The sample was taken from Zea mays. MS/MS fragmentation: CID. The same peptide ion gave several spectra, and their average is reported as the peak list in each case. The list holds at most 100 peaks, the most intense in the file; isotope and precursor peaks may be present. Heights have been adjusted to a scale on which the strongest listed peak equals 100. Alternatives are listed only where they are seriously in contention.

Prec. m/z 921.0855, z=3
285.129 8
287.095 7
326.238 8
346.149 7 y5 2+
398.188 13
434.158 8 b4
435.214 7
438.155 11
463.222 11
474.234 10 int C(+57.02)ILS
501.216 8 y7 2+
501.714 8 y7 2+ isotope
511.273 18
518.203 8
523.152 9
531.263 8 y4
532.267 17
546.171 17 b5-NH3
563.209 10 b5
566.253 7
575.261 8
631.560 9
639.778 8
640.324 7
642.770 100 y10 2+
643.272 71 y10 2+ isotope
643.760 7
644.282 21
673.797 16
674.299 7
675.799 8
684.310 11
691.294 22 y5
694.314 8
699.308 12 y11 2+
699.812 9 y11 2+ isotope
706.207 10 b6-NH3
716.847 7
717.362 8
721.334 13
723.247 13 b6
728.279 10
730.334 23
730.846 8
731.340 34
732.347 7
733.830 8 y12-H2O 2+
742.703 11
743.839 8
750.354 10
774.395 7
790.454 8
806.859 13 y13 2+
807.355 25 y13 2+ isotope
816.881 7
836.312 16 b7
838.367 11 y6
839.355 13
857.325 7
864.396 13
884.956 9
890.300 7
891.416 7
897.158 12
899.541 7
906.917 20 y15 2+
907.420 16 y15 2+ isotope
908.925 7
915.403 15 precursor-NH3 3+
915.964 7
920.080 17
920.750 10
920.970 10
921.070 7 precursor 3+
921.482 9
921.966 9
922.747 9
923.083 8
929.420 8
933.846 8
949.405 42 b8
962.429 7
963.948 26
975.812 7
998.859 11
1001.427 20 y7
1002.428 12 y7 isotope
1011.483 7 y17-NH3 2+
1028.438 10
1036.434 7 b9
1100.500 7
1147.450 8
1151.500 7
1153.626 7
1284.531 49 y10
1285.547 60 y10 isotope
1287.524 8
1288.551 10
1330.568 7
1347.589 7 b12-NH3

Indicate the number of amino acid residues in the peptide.
23 residues in total.

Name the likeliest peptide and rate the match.
1. GFDNEC(+57.02)ILSIQSLPGEYFC(+57.02)PVC(+57.02)R (99%)

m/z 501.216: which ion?
Peak at m/z 501.216, assigned y7 2+: the last 7 residues (YFCPVCR), charge 2+.

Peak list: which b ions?
b4, b5, b6, b7, b8 and b9.

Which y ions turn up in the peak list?
y4, y5, y6, y7, y10, y11, y13 and y15.